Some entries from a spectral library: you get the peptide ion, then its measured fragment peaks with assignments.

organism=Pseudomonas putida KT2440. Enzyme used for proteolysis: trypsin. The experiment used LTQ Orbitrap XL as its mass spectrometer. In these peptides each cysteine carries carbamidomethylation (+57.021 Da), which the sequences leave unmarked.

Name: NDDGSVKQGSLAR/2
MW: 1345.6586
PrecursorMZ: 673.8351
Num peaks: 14
129.1021 24
175.1179 36 y1
230.0769 27 b2
501.7880 63 y10^2
503.2952 54 y5
559.3008 92 y11^2
616.8146 14 y12^2
631.3500 71 y6
664.8281 32 prec-18^2
665.3221 100 prec-17^2
759.4415 69 y7
858.5155 20 y8
1002.5583 12 y10
1117.5935 12 y11
ID confidence: near certain, 99%

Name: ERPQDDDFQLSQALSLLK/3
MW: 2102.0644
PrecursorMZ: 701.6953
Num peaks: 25
147.1117 10 y1
201.1227 20 internal LS
260.1956 4 y2
269.1245 10 b2-17
286.1519 17 b2
460.3143 29 y4
488.2076 4
502.2086 12 b8^2
566.2360 18 b9^2
573.3964 15 y5
644.4318 30 y6
655.3478 5
768.4418 10
772.4948 26 y7
818.9139 10
838.3270 5 b7-18
856.3391 100 b7
859.5255 87 y8
938.5406 44
972.6079 47 y9
995.5170 25
1003.4122 41 b8
1004.3981 9
1094.5875 5
1131.4688 61 b9
ID confidence: near certain, 99%

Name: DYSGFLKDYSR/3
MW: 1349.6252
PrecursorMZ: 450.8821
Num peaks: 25
120.0807 76 immonium F
125.0711 17
129.1021 42
130.0858 9
136.0756 37 immonium Y
147.1125 21
159.0909 4
169.1328 4
175.1189 16 y1
185.1649 15
232.1161 11
251.1024 100 a2
256.1430 18
284.1385 18
292.1288 9 internal SGF
303.1537 16
425.2115 9 y3
493.2535 16 y8^2
536.7750 51 y9^2
540.2411 23 y4
616.3666 27
668.3350 30 y5
689.3544 16
781.4142 4 y6
802.4430 38
ID confidence: near certain, 99%